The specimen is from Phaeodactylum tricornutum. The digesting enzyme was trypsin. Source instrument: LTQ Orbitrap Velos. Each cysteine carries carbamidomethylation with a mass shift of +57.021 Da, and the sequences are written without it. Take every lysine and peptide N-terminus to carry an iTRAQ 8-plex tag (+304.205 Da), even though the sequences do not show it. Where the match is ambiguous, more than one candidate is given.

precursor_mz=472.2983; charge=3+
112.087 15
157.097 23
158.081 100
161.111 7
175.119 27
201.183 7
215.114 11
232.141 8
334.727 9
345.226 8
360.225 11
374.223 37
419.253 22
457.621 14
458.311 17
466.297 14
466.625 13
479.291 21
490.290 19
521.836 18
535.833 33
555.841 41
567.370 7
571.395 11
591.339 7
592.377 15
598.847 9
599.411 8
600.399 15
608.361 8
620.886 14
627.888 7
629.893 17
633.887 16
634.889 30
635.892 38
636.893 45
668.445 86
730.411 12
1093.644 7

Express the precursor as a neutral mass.
First m/z − 1.00728, then × 3: 1413.873 Da.

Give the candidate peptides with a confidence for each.
NATRPLLLGR
Confidence in the match: very strong

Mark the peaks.
immonium R-NH3 at 112.087, y1 at 175.119, y2-NH3 at 215.114, y2 at 232.141, y6²⁺ at 334.727, y3 at 345.226, b4²⁺ at 374.223, b1 at 419.253, y4 at 458.311, prec-H2O³⁺ at 466.297, prec-NH3³⁺ at 466.625, b6²⁺ at 479.291, b2 at 490.290, b7²⁺ at 535.833, y5 at 571.395, b3 at 591.339, b8²⁺ at 592.377, b9²⁺ at 620.886, y6 at 668.445, b4-NH3 at 730.411